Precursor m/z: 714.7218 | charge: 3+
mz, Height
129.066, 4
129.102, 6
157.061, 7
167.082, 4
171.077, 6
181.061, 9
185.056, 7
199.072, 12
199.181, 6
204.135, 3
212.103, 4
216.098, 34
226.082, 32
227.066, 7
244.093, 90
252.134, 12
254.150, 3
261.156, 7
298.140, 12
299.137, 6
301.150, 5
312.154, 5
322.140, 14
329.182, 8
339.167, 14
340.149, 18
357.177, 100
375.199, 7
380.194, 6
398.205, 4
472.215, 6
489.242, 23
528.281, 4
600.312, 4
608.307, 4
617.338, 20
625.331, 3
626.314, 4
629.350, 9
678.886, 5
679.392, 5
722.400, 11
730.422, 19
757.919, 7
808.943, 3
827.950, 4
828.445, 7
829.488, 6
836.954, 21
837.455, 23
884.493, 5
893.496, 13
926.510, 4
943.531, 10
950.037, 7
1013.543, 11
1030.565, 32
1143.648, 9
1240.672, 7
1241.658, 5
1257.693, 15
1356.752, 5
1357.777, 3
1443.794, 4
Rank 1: NELLGTASVNLSNVLKNNGGK
Chance of being right: 99%
PTMs: none
Theoretical neutral mass: 2141.1440 Da
Explained intensity: 81%
Protein match: NEDD4-like E3 ubiquitin-protein ligase WWP2 (WWP2, O00308)
Protein's organism: Homo sapiens
Explained peaks:
- 129.102: y1-18
- 204.135: y2
- 216.098: a2
- 226.082: b2-18
- 227.066: b2-17
- 244.093: b2
- 261.156: y3
- 301.150: int. SVN
- 329.182: a3
- 339.167: b3-18
- 340.149: b3-17
- 357.177: b3
- 375.199: y4
- 472.215: y5-17
- 489.242: y5
- 600.312: y6-17
- 617.338: y6
- 629.350: y12^2
- 678.886: y13^2
- 679.392: y13^2 M+1
- 722.400: y14^2
- 730.422: y7
- 757.919: y15^2
- 827.950: y17-18^2
- 828.445: y17-17^2
- 829.488: y8
- 836.954: y17^2
- 837.455: y17^2 M+1
- 884.493: b17^2
- 893.496: y18^2
- 926.510: y9-17
- 943.531: y9
- 950.037: y19^2
- 1013.543: y10-17
- 1030.565: y10
- 1143.648: y11
- 1240.672: y12-17
- 1257.693: y12
- 1356.752: y13
- 1443.794: y14

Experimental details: Sample organism: Homo sapiens. The proteins had been digested by trypsin. MS/MS fragmentation: HCD.